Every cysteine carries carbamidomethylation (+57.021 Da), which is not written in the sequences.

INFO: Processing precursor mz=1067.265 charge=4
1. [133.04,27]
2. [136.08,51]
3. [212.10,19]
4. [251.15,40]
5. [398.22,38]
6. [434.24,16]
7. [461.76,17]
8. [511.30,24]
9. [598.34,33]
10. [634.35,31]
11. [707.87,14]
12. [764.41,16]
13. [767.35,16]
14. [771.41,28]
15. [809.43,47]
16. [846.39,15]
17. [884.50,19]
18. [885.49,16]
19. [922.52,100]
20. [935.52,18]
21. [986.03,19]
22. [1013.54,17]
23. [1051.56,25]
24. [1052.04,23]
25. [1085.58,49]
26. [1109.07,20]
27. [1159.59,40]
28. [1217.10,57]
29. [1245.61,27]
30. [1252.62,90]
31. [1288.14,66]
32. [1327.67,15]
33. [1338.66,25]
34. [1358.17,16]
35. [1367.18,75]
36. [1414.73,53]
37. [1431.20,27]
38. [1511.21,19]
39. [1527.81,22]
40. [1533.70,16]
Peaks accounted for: imm C(cam) (133.04) | imm Y (136.08) | int. PN (212.10) | b2 (251.15) | b3 (398.22) | y4 (434.24) | b8++ (461.76) | b4 (511.30) | b5 (598.34) | y6 (634.35) | y13++ (707.87) | y14++ (764.41) | b13++ (767.35) | y7 (771.41) | b7 (809.43) | b15++ (846.39) | y8 (884.50) | b8 (922.52) | y17++ (935.52) | y18++ (986.03) | y9 (1013.54) | y19++ (1051.56) | b9 (1085.58) | y20++ (1109.07) | y21++ (1159.59) | y22++ (1217.10) | b10 (1245.61) | y23++ (1252.62) | y24++ (1288.14) | y25++ (1338.66) | y26-H2O++ (1358.17) | y26++ (1367.18) | y13 (1414.73) | y28++ (1431.20) | y29++ (1511.21) | y14 (1527.81) | b13 (1533.70)
Potential peptides:
* IHFISPNIYCCGAGTAADTDMTTQLISSNLELHSLTTGR 99%
Mods: only the fixed ones | Formula: C181H289N51O62S3 | Calculated mass: 4265.0191 Da | Bond coverage: 26 of 38 | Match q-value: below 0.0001 | From protein: Proteasome subunit beta type-7 (Psmb7, P70195) | Position in protein: 77-115 | Organism: Mus musculus | Order not shown by the fragments: I1-H2, P6-N7, G12-A13, T23-L25, S27-L30, S34-L35, T36-R39

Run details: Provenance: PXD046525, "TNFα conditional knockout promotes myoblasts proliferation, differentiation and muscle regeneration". The biological material was derived from Mus musculus. The study asks how loss of TNFα in muscle affects myoblast differentiation and which proteins in the TNFα pathway change. Primary myoblasts from floxed control and TNFα conditional knockout mice were differentiated for 2 days, and their nuclear and cytoplasmic proteins were profiled separately. Sample conditions: material: primary myoblasts; genotype: floxed control (Tnf flox); time: 2 days differentiation; extract: cytoplasmic protein fraction. Digestion of the proteins employed trypsin. Acquired on Orbitrap Exploris 480 with HCD.